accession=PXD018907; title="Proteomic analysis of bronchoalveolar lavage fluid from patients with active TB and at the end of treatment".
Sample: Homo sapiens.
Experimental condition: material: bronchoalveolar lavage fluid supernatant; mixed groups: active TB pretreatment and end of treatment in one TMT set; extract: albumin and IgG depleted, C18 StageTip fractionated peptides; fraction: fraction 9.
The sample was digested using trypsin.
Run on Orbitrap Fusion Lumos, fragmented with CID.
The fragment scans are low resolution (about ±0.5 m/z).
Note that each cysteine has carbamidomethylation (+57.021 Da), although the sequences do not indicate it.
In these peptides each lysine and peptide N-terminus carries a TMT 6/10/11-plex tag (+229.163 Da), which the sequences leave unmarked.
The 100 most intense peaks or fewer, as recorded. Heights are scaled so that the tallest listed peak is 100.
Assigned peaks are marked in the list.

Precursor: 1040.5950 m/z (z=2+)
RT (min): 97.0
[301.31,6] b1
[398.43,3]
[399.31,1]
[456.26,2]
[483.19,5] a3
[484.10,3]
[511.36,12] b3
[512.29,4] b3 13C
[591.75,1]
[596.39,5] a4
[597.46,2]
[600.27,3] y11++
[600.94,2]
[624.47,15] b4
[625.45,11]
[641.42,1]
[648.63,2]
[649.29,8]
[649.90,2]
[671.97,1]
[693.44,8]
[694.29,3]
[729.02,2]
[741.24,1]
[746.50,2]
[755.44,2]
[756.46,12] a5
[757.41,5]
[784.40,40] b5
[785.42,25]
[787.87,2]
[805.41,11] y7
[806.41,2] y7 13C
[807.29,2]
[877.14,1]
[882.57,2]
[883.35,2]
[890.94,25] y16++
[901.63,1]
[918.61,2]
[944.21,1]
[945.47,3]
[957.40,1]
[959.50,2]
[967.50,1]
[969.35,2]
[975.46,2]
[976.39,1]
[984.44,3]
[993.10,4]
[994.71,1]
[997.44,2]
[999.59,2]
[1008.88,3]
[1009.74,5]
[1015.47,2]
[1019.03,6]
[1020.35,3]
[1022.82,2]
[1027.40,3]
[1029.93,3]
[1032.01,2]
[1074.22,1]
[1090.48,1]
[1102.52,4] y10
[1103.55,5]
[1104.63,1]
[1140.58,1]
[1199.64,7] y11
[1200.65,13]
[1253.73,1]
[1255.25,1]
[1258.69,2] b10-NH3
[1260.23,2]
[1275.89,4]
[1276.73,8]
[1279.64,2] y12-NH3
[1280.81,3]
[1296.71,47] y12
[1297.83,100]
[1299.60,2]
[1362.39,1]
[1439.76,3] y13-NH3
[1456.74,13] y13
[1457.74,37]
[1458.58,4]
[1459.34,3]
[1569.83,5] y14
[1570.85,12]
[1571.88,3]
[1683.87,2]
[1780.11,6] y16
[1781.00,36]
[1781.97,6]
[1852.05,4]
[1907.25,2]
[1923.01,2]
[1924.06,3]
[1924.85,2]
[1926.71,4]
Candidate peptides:
1) APIICPPPSIPTFATLR (0.99)
Modified residues: only the fixed ones; Formula: C94[13C]4H159N22[15N]O24S; Monoisotopic mass: 2079.1754 Da; Precursor mass error: +0.0 ppm; Explained intensity: 35%; Bond coverage: 7 of 16; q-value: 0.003; Protein: Beta-2-glycoprotein 1 (APOH, P02749); Location: 138-154; Species: Homo sapiens; Cleavage: one end was not made by the enzyme; Order taken from the database: P2-I3, P8-I10, P11-R17